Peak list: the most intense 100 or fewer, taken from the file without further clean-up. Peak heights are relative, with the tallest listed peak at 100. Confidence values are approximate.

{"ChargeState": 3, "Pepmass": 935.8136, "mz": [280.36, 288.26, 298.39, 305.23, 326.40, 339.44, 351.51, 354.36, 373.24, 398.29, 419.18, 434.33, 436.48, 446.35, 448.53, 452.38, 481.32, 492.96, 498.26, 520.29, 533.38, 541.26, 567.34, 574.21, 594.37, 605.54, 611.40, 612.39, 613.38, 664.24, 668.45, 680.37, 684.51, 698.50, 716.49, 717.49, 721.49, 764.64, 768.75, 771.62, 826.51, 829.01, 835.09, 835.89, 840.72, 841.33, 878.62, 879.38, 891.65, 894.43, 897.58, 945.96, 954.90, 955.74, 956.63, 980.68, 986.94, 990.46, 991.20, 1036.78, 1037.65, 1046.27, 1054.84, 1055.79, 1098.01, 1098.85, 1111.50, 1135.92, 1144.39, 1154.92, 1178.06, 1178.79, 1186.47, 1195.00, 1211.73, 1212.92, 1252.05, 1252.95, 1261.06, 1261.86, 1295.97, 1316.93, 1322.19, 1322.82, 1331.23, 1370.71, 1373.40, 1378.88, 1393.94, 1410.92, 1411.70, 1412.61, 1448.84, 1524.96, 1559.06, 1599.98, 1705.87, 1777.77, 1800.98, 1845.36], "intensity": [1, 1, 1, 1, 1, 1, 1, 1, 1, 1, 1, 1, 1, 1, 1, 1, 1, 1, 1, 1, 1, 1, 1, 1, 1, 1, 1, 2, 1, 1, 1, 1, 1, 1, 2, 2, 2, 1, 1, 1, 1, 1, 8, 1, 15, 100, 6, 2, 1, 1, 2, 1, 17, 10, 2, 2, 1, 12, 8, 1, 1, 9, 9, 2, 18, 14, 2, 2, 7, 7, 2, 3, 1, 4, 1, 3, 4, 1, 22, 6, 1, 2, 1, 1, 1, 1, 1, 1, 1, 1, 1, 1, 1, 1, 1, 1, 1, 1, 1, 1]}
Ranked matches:
1. GDIPDLSQAPSSLLDALEQ[Deamidated]HLASLEGK [0.50]
2. GDIPDLSQAPSSLLDALEQHLASLEGK via the M+1 peak [0.10]
Neutral mass: 2804.419 Da
Peak assignments under the best match: 840.72 y(24)³⁺, 878.62 y(25)³⁺, 954.90 y(18)²⁺, 990.46 y(19)²⁺, 1054.84 y(20)²⁺, 1098.01 y(21)²⁺, 1154.92 y(22)²⁺, 1261.06 y(24)²⁺

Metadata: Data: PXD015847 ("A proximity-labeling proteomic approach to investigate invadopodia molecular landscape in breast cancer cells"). The sample is from Homo sapiens. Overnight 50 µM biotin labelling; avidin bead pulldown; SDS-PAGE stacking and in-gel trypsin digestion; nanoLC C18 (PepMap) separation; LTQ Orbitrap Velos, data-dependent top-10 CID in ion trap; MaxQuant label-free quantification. Sample conditions: strain: MDA-MB-231; material: cells; extract: avidin pulldown of biotinylated proteins. Digestion: trypsin. What were the spectra measured on? LTQ Orbitrap Velos. Fragment masses are of low resolution, good to about 0.5 m/z.